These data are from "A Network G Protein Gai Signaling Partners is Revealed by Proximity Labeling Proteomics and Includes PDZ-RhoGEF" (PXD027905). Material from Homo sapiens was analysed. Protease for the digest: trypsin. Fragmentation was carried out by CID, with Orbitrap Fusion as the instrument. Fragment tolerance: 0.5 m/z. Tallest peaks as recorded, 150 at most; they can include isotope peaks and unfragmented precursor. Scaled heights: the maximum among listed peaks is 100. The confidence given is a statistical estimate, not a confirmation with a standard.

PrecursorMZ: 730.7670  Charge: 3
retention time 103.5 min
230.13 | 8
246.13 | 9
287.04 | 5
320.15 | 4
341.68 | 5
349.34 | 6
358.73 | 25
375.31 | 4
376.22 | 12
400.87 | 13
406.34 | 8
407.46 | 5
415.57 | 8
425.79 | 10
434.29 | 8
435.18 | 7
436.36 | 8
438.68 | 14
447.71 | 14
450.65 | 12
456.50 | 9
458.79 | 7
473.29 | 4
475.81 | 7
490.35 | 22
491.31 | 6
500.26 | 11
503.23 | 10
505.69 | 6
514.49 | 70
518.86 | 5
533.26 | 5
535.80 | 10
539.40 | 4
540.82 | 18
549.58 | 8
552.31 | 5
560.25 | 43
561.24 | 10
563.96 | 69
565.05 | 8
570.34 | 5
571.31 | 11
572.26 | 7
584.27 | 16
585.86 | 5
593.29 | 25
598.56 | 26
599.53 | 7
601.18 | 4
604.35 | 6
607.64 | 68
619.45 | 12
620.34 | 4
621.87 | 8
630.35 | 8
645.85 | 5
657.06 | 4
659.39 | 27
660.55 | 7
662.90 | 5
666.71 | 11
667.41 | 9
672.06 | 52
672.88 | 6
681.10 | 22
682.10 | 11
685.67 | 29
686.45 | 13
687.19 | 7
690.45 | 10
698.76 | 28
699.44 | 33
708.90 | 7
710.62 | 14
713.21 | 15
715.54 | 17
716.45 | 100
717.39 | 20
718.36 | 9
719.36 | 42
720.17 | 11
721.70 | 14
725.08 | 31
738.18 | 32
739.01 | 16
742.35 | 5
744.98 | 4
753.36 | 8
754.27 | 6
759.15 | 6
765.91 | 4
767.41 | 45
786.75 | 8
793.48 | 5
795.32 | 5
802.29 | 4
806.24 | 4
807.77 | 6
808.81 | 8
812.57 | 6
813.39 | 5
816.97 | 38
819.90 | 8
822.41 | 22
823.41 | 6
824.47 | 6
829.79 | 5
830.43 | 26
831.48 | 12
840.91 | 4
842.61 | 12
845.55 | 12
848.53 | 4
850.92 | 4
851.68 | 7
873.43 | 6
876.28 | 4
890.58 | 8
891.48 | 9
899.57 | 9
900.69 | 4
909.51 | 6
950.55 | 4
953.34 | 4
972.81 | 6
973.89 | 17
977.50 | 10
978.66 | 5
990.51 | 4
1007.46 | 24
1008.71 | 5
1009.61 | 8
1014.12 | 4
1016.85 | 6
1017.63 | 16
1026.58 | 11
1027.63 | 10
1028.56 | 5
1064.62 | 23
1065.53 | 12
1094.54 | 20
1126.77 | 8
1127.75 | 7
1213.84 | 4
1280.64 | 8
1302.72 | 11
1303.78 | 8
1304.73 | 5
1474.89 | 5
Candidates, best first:
* [TMT6plex]-K[TMT6plex]VNVQVSFNPENK[TMT6plex]: high, 99%
PTMs: a TMT 6/10/11-plex tag on the N-terminus, a TMT 6/10/11-plex tag on K1 and a TMT 6/10/11-plex tag on K13
Calculated mass: 2189.2777 Da
Precursor mass error: +0.7 ppm
Explained intensity: 39%
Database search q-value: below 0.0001
Protein match: Protein mono-ADP-ribosyltransferase PARP14 (PARP14, Q460N5)
Ion assignments:
| m/z | ion |
|---|---|
| 358.73 | y4++ |
| 376.22 | y1 |
| 400.87 | b3++ |
| 450.65 | b4++ |
| 490.35 | y2 |
| 491.31 | y2 iso1 |
| 514.49 | b5++ |
| 563.96 | b6++ |
| 598.56 | b7-H2O++ |
| 607.64 | b7++ |
| 619.45 | y3 |
| 620.34 | y3 iso1 |
| 672.06 | b8-H2O++ |
| 681.10 | b8++ |
| 699.44 | y4-NH3 |
| 716.45 | y4 |
| 717.39 | y4 iso1 |
| 725.08 | p-H2O+++ |
| 738.18 | b9++ |
| 830.43 | y5 |
| 831.48 | y5 iso1 |
| 899.57 | b4 |
| 900.69 | b4 iso1 |
| 977.50 | y6 |
| 978.66 | y6 iso1 |
| 1009.61 | b5-H2O |
| 1064.62 | y7 |
| 1065.53 | y7 iso1 |
| 1126.77 | b6 |
| 1213.84 | b7 |
| 1474.89 | b9 |